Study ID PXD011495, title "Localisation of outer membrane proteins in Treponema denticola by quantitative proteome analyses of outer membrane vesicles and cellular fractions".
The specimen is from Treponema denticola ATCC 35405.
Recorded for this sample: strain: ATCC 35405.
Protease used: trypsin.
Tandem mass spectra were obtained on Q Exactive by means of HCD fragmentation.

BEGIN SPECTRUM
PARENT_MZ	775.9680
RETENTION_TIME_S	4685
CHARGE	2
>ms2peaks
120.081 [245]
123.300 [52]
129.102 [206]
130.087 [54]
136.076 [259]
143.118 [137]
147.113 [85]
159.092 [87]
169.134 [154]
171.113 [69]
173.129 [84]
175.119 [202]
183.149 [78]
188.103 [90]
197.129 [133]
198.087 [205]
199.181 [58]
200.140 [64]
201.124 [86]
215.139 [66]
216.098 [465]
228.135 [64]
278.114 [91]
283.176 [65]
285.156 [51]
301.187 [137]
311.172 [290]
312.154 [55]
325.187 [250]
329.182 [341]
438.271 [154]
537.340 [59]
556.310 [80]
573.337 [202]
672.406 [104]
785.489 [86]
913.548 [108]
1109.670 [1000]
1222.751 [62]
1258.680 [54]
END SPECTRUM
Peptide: NTLIPVQIVPSLTR - 0.99
Formula: C70H123N19O20
Calculated monoisotopic mass: 1549.9192 Da
Source protein: Glycosyl transferase, group 2 family protein (TDE_1918, Q73LE7)
Location: 145-158
Order not fixed by the main ion series: N1-T2, P5-V6, P10-T13
Fragment ions: y1 175.12 | y5 573.34 | y6 672.41 | y7 785.49 | y8 913.55 | y10 1109.67 | y11 1222.75 | b2 216.10 | b3 329.18 | y5-NH3 556.31 | b2-H2O 198.09 | b3-H2O 311.17 | b3-NH3 312.15 | a2 188.10 | a3 301.19 | int(PV-CO) 169.13 | int(SL-CO) 173.13 | int(PV) 197.13 | int(VQ-CO) 200.14 | int(SL) 201.12 | int(TL) 215.14 | int(VQ) 228.14 | int(PVQ) 325.19 | int(IPVQ) 438.27 | int(PVQIV) 537.34